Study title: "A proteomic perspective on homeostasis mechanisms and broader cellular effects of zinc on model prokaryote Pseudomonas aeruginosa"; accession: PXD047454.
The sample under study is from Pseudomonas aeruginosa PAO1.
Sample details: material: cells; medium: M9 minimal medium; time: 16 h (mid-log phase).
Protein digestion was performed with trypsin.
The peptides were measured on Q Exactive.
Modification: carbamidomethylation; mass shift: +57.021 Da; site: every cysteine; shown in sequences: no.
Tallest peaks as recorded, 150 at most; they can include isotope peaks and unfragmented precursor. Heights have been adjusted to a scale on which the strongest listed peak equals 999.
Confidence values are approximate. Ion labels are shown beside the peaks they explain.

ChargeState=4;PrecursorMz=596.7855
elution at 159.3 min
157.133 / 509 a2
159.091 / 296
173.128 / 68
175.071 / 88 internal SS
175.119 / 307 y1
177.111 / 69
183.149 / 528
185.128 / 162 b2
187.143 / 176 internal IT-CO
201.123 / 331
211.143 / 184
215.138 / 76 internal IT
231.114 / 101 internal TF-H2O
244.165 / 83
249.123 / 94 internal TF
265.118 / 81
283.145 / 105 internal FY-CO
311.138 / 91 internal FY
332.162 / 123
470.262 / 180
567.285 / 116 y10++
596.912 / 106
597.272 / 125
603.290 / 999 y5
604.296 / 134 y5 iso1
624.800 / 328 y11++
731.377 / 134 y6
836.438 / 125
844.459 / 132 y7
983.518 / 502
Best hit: AITTFYFEYDSSDLKPEAMR
Probability: 90%
Not ruled out: -
Modified residues: none
Elemental formula: C108H158N24O35S
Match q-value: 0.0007
Protein: Peptidoglycan-associated lipoprotein (pal, Q9I4Z4)
Protein positions: 63-82
Order taken from the database: A1-I2, T3-Y9, S11-D13, P16-M19